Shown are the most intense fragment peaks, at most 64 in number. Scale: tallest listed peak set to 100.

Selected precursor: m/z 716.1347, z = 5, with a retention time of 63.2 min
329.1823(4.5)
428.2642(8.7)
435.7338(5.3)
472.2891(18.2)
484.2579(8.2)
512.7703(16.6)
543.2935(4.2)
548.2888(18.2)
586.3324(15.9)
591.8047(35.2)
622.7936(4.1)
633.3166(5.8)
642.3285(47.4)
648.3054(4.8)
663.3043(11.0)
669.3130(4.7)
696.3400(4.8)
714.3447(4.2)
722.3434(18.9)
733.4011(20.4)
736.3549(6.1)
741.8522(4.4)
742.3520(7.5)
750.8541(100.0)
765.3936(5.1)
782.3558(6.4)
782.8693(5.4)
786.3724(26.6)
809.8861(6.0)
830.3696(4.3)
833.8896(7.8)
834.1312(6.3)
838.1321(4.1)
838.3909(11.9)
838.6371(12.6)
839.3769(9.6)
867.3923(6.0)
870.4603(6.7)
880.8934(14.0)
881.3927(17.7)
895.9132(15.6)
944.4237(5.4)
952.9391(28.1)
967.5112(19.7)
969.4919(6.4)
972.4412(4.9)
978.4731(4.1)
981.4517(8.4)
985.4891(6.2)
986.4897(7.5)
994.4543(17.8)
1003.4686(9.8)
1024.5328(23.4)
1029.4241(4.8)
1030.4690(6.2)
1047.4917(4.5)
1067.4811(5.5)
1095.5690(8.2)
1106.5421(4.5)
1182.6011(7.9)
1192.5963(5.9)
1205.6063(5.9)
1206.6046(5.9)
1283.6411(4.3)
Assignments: y4+ 472.2891 | y5+ 586.3324 | y6+ 733.4011 | y7+ 870.4603 | y7++ 435.7338 | y8+ 967.5112 | y8++ 484.2579 | y9+ 1024.5328 | y9++ 512.7703 | y10+ 1095.5690 | y10++ 548.2888 | y11+ 1182.6011 | y11++ 591.8047 | y12+ 1283.6411 | y12++ 642.3285 | y13++ 722.3434 | y14++ 750.8541 | y15++ 786.3724 | b3+ 329.1823 | b7+ 765.3936 | b9+ 969.4919 | b10+ 1106.5421 | b11+ 1205.6063 | b13++ 736.3549 | b14++ 809.8861 | b15++ 838.3909 | b16++ 895.9132 | b17++ 952.9391 | b18++ 1003.4686 | b18+++ 669.3130 | b20++ 1067.4811 | y12-H2O++ 633.3166 | y14-H2O++ 741.8522 | y14-NH3++ 742.3520 | b17-NH3++ 944.4237 | b18-H2O++ 994.4543 | b19-NH3++ 1030.4690 | b11+ M+1 1206.6046
Assignment: (+57.02)-GLTEGLHGFHVHEFGDNTAGC(+57.02)TSAGPHFNPLSR (fair, 75%)

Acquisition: Organism: Homo sapiens. The sample: material: medulla oblongata; clinical group: normal. The enzyme used for digestion was trypsin. The mass spectrometer used was Q Exactive HF, with HCD as the fragmentation method.